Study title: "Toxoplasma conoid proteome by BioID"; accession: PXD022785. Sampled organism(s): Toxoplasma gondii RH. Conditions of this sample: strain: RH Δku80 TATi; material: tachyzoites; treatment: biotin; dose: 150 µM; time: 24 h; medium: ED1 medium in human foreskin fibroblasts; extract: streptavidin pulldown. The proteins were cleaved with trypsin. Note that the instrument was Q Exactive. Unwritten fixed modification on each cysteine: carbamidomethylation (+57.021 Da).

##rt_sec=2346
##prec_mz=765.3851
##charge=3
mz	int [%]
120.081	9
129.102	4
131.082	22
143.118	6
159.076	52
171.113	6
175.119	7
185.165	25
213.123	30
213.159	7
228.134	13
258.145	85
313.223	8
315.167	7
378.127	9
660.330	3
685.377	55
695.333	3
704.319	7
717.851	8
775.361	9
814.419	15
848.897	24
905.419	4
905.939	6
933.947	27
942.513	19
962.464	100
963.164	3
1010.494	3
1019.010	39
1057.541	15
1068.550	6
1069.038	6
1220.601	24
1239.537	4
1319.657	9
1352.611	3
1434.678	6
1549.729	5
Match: SAVIGGIFDDVYDKEPWNLR
Conf.: 0.99
Lower-ranked matches: none found
Modified residues: none
Formula: C105H156N26O32
Matched intensity: 88%
Cleavages seen: 14 of 19
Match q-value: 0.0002
Stretches of unproven order: S1-A2, G6-I7, P16-L19
Peak labels: 120.081 imm(F); 131.082 a2; 143.118 internal AV-CO; 159.076 b2; 171.113 internal AV; 175.119 y1; 185.165 internal VI-CO; 213.159 internal VI; 228.134 internal NL; 258.145 b3; 378.127 internal FDD; 660.330 y10++; 685.377 y5; 717.851 y11++; 775.361 y12++; 814.419 y6; 848.897 y13++; 933.947 y15++; 942.513 y7; 962.464 y16++; 1010.494 y17-NH3++; 1019.010 y17++; 1057.541 y8; 1068.550 y18++; 1220.601 y9; 1319.657 y10; 1434.678 y11; 1549.729 y12